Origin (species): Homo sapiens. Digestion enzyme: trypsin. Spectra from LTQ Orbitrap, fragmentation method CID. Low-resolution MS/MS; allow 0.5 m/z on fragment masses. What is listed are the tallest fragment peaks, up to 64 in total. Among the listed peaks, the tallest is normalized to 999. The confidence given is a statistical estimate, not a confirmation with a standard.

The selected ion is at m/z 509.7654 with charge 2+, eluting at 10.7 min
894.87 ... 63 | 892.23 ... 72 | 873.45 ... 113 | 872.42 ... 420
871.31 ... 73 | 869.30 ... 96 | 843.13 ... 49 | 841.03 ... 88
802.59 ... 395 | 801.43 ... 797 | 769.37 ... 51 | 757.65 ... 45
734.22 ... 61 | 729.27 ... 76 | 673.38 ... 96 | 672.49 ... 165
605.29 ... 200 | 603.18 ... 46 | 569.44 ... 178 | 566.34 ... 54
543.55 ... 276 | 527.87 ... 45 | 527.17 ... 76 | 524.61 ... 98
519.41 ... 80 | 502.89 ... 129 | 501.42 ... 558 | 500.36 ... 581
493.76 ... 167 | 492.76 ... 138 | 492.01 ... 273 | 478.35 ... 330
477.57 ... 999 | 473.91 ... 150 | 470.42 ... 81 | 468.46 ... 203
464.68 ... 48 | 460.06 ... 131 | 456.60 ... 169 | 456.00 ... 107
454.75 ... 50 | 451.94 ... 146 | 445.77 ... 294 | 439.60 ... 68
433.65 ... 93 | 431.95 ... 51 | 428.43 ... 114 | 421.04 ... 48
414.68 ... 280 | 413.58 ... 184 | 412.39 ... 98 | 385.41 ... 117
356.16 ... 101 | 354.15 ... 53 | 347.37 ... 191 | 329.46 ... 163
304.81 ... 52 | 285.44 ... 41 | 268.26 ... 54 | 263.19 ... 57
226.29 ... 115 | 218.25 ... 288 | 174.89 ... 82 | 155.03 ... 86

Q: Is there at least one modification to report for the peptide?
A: Modifications to report: none.

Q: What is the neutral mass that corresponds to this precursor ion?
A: Evaluating 2 × (m/z − 1.00728) gives 1017.516 Da.

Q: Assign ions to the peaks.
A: y(2) +AK (218.25) | y(3) +E (347.37) | y(5) +EE (605.29) | y(7) 2+ +KE (431.95) | b(2) +RK (285.44) | b(4) +EE (543.55) | b(5) +E (672.49) | b(6) +E (801.43) | b(7) +A (872.42) | b(2)-NH3 (268.26) | precursor-H2O 2+ (500.36) | b(6) M+1 (802.59) | b(7) M+1 (873.45)

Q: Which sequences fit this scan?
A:
1) RKEEEEAK - 99%

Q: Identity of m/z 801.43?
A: Peak m/z 801.43 -> b(6): the first 6 residues (RKEEEE), charge 1+.